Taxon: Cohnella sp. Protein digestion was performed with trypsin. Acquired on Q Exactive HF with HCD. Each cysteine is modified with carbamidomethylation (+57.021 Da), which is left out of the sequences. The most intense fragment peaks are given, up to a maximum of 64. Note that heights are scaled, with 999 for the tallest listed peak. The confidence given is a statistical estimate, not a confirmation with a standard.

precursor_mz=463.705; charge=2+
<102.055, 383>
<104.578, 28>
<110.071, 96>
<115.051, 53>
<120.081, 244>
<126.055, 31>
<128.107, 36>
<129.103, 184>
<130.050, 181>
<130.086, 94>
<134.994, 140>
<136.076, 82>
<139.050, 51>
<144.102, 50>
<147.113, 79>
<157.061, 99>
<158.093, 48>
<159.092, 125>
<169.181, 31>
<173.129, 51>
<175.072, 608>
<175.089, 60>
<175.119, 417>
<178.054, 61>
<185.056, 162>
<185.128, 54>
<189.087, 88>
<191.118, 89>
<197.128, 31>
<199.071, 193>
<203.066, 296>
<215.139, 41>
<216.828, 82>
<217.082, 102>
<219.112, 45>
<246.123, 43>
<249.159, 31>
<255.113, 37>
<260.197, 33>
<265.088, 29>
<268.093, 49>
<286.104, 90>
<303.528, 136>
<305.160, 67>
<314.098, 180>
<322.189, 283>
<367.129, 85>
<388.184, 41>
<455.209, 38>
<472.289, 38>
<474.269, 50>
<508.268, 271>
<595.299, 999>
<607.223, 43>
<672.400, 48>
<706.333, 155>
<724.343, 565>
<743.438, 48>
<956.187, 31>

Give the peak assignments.
immonium E = 102.055; immonium F = 120.081; y1-NH3 = 158.093; immonium W = 159.092; a2 = 175.072; y1 = 175.119; b2-H2O = 185.056; internal ES-CO = 189.087; internal ES-H2O = 199.071; b2 = 203.066; internal ES = 217.082; y2-NH3 = 305.160; b3-H2O = 314.098; y2 = 322.189; y3 = 508.268; y4 = 595.299; y5-H2O = 706.333; y5 = 724.343

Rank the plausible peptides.
SDESWFR
Certainty: 0.99

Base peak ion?
m/z 595.299 is labelled y4, which refers to the last 4 residues (SWFR), charge 1+.